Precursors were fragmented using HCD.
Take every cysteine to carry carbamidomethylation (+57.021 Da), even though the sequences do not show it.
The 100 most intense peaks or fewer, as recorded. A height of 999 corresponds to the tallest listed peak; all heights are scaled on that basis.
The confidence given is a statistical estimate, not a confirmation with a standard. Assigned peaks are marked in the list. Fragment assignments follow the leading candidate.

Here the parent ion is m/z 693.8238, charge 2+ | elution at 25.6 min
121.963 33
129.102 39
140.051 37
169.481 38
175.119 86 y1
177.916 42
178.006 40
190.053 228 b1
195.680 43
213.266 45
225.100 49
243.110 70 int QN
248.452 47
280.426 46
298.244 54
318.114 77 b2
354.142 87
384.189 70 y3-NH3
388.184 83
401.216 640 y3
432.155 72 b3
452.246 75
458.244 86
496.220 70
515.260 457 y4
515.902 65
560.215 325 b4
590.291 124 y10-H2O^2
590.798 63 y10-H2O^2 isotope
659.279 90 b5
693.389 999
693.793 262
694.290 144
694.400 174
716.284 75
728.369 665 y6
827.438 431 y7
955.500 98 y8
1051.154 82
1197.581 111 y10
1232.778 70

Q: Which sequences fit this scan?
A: (ac)-M(ox)QNQVNVNPER [almost certain, 99%]

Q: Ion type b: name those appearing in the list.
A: b1, b2, b3, b4 and b5.

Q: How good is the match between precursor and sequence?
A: The error is -2.0 ppm relative to the theoretical m/z of 693.8252.